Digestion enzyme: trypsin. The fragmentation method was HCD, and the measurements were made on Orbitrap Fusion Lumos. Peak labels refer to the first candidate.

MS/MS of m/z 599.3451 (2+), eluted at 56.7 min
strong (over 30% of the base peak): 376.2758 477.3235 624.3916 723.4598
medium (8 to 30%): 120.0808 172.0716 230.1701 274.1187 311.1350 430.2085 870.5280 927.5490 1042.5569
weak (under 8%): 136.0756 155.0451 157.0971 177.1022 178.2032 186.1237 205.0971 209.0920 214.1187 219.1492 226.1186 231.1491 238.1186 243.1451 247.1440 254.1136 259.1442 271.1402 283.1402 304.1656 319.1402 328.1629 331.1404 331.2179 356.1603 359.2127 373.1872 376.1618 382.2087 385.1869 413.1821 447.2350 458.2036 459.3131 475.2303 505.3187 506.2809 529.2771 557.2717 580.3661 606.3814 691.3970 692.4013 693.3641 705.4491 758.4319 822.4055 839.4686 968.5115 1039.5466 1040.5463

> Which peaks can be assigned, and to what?
* 376.28 = y1
* 477.32 = y2
* 624.39 = y3
* 723.46 = y4
* 870.53 = y5
* 927.55 = y6
* 172.07 = b2
* 271.14 = b3
* 328.16 = b4
* 475.23 = b5
* 459.31 = y2-H2O
* 606.38 = y3-H2O
* 705.45 = y4-H2O
* 155.05 = b2-NH3
* 254.11 = b3-NH3
* 311.14 = b4-NH3
* 458.20 = b5-NH3
* 557.27 = b6-NH3
* 243.15 = a3
* 447.24 = a5
* 157.10 = int(VG)
* 177.10 = int(GF-CO)
* 186.12 = int(NV-CO)
* 205.10 = int(GF)
* 214.12 = int(NV)
* 219.15 = int(FV-CO)
* 247.14 = int(FV)
* 304.17 = int(VGF)
* 120.08 = imm. F
* 230.17 = cleaved tag

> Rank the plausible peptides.
GNVGFVFTK(+229.16)
Confidence in the match: almost certain
Other contenders: none in contention